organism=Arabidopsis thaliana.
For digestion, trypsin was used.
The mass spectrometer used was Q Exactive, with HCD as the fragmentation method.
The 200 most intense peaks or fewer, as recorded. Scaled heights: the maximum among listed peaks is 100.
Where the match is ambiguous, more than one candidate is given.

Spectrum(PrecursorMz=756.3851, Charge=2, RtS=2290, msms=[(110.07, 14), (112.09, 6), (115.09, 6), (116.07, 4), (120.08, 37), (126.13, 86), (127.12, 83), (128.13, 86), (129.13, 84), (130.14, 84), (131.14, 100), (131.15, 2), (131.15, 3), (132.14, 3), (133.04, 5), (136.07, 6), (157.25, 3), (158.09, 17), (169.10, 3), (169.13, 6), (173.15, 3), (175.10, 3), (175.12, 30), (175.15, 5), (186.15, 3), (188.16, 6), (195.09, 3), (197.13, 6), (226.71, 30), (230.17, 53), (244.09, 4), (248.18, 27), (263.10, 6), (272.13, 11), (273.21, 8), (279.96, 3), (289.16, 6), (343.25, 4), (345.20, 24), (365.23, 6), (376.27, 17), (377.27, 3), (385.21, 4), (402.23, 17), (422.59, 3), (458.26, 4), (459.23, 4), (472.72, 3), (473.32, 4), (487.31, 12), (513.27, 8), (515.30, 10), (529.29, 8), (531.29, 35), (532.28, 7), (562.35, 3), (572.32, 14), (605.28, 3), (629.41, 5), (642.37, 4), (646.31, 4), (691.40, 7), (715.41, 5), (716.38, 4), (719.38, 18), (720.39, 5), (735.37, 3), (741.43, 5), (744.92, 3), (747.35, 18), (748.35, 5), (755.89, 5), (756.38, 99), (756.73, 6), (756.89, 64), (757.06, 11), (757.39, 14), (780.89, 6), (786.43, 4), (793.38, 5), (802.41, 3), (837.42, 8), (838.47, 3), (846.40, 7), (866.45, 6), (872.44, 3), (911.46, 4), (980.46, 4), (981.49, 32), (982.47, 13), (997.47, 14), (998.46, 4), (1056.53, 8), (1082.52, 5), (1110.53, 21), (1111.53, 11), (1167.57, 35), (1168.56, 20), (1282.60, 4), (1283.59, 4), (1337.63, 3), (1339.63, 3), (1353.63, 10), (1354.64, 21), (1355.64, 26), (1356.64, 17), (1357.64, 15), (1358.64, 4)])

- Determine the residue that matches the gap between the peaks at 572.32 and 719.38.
  gap=147.06; residue=phenylalanine (F); residue mass=147.07

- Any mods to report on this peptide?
  Reportable modification: yes; a TMT 6/10/11-plex tag on the N-terminus.

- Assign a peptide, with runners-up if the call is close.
  1. (+229.16)-DGLGFFDELGGR - 99%

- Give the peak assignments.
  {"175.12": "y1", "289.16": "y3", "402.23": "y4", "531.29": "y5", "646.31": "y6", "793.38": "y7", "997.47": "y9", "1167.57": "y11", "345.20": "b1", "515.30": "b3", "572.32": "b4", "719.38": "b5", "866.45": "b6", "981.49": "b7", "1110.53": "b8", "1337.63": "b11", "158.09": "y1-NH3", "272.13": "y3-NH3", "385.21": "y4-NH3", "513.27": "y5-H2O", "980.46": "y9-NH3", "487.31": "a3", "691.40": "a5", "838.47": "a6", "1082.52": "a8", "756.38": "prec^2+", "263.10": "internal FD", "112.09": "immonium R-NH3", "120.08": "immonium F", "230.17": "cleaved tag", "126.13": "tag reporter", "127.12": "tag reporter", "128.13": "tag reporter", "129.13": "tag reporter", "130.14": "tag reporter", "131.14": "tag reporter", "131.15": "tag reporter", "131.15": "tag reporter", "132.14": "tag reporter iso1", "532.28": "y5 iso1", "720.39": "b5 iso1", "756.89": "prec^2+ iso1", "757.39": "prec^2+ iso2", "998.46": "y9 iso1", "1111.53": "b8 iso1", "1168.56": "y11 iso1"}

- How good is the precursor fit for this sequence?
  Calculated m/z: 756.3882; error: -4.1 ppm.

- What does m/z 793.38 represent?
  The annotation at m/z 793.38 is y7, which stands for the last 7 residues (FDELGGR), charge 1+.

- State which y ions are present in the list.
  y1, y3, y4, y5, y6, y7, y9 and y11.

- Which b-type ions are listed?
  b1, b3, b4, b5, b6, b7, b8 and b11.